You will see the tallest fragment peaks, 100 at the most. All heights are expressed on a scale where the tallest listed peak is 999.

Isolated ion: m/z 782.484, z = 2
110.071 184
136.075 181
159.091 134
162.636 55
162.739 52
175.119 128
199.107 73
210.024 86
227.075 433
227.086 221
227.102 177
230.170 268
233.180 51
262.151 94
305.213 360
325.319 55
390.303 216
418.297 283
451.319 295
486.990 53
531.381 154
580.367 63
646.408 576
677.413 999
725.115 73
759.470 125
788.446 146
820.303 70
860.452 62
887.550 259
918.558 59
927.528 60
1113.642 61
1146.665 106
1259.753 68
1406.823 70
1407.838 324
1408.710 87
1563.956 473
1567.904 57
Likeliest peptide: [TMTpro]-ILDIQPEK[TMTpro]
Estimated confidence: secure
Mods: a TMTpro tag on the N-terminus and a TMTpro tag on K8; Calculated mass: 1562.9529 Da; Explained intensity: 59%; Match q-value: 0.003
Ions assigned: {"451.319": "y1", "580.367": "y2", "677.413": "y3", "918.558": "y5", "1146.665": "y7", "418.297": "b1", "531.381": "b2", "646.408": "b3", "887.550": "b5", "1113.642": "b7", "788.446": "y4-NH3", "390.303": "a1", "1563.956": "parent", "199.107": "int PE-CO", "227.102": "int PE", "305.213": "intact tag"}

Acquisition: Enzyme: trypsin. Acquisition was done on Orbitrap Exploris 480. Processing: isotope clusters collapsed and converted to charge 1; other peaks left as measured.